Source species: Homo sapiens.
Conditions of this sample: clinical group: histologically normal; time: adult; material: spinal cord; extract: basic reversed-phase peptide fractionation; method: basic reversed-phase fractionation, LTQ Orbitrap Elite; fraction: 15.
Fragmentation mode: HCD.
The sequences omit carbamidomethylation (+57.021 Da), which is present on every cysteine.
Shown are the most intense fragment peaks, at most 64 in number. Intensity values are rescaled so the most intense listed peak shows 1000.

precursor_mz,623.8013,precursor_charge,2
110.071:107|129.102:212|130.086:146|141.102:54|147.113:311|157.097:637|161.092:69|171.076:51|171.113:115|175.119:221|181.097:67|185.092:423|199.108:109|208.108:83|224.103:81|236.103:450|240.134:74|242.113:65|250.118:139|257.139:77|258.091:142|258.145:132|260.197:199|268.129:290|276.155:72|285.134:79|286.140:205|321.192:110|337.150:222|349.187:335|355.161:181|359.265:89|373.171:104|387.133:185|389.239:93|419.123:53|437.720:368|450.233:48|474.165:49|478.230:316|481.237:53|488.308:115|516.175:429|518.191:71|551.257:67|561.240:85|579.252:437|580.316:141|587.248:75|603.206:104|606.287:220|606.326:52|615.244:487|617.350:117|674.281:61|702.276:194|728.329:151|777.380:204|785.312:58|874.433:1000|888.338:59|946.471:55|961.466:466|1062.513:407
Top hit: SPTSPCEEVIK [99%]
Modified residues: only the fixed ones; Elemental formula: C52H87N13O20S; Calculated monoisotopic mass: 1245.5911 Da; Mass error: -2.4 ppm; From protein: Phytanoyl-CoA hydroxylase-interacting protein-like (PHYHIPL, Q96FC7); Residues: 12-22; Taxon: Homo sapiens; Observed mass: 1245.588 Da
Assigned peaks: 147.113 (y1), 260.197 (y2), 359.265 (y3), 488.308 (y4), 617.350 (y5), 777.380 (y6), 874.433 (y7), 437.720 (y7^2), 961.466 (y8), 481.237 (y8^2), 1062.513 (y9), 185.092 (b2), 286.140 (b3), 373.171 (b4), 888.338 (b8), 129.102 (y1-H2O), 130.086 (y1-NH3), 268.129 (b3-H2O), 355.161 (b4-H2O), 157.097 (a2), 258.145 (a3), 171.113 (int PT-CO), 181.097 (int PT-H2O), 199.108 (int PT), 258.091 (int PC), 387.133 (int PCE), 419.123 (int CEE), 474.165 (int SPCE), 516.175 (int PCEE), 518.191 (int CEEV), 615.244 (int PCEEV), 728.329 (int PCEEVI)